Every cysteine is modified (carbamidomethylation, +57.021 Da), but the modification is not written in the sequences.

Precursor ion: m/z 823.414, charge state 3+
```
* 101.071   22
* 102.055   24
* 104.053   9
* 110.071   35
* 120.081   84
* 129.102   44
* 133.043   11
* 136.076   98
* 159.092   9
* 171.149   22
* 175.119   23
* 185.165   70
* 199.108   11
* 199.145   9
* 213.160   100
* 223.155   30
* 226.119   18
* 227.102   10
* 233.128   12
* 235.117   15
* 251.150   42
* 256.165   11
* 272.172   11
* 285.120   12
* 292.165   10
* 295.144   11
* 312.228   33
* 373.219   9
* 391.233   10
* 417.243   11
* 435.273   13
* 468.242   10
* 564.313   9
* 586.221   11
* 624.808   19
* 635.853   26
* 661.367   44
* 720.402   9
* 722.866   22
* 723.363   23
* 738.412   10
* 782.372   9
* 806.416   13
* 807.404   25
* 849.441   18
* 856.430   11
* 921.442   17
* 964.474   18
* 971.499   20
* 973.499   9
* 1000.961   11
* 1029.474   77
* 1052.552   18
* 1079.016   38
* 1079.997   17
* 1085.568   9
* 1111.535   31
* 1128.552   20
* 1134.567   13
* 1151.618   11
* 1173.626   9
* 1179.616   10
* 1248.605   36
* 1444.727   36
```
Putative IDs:
#1 VIVVGCEN[Ammonia-loss]GLPVHFDESFITPR	more likely than not, 70%
What each peak is:
102.055 → imm E
110.071 → imm H
120.081 → imm F
133.043 → imm C(cam)
171.149 → internal VV-CO
175.119 → y1
185.165 → a2
199.108 → internal TP
199.145 → internal VV
213.160 → b2
256.165 → internal VVG
272.172 → y2
312.228 → b3
373.219 → y3
624.808 → y10^2
720.402 → y6
722.866 → y12^2
723.363 → y12^2 iso1
849.441 → y7
856.430 → y15^2
964.474 → y8
1000.961 → y17^2
1029.474 → y18^2
1079.016 → y19^2
1111.535 → y9
1128.552 → y20^2
1248.605 → y10
1444.727 → y12

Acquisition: Proteins were subjected to digestion with trypsin. Data acquired on Orbitrap Exploris 480.